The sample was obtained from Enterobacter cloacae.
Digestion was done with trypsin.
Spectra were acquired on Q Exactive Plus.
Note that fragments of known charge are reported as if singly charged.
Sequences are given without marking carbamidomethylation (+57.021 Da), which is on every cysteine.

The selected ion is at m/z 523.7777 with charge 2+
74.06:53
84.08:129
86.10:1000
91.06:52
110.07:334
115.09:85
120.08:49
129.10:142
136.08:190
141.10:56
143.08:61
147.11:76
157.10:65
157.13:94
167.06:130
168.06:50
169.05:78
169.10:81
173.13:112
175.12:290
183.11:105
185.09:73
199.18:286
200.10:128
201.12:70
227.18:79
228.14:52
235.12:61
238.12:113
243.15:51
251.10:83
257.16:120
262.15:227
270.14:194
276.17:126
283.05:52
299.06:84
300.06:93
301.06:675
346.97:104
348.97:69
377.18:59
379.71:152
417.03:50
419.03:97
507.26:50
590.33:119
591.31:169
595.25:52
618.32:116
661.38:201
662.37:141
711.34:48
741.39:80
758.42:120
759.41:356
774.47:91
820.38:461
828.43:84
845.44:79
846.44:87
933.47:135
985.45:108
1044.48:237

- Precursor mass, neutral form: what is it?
  That works out to 1045.541 Da: (m/z − 1.00728) × 2.

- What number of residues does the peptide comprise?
  Peptide length = 9 residues.

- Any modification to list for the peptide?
  None.

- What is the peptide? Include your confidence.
  1. IISDLNDTR (prob. 0.98)

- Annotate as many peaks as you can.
  175.12 = y1+ | 276.17 = y2+ | 618.32 = y5+ | 820.38 = y7+ | 933.47 = y8+ | 227.18 = b2+ | 199.18 = a2+ | 74.06 = imm(T) | 86.10 = imm(L/I)

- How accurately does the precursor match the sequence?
  Theory gives m/z 523.7775; the error is then +0.4 ppm.

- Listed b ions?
  b2.

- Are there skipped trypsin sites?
  No, none.

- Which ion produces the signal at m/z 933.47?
  m/z 933.47 represents y8+, namely the last 8 residues (ISDLNDTR), charge 1+.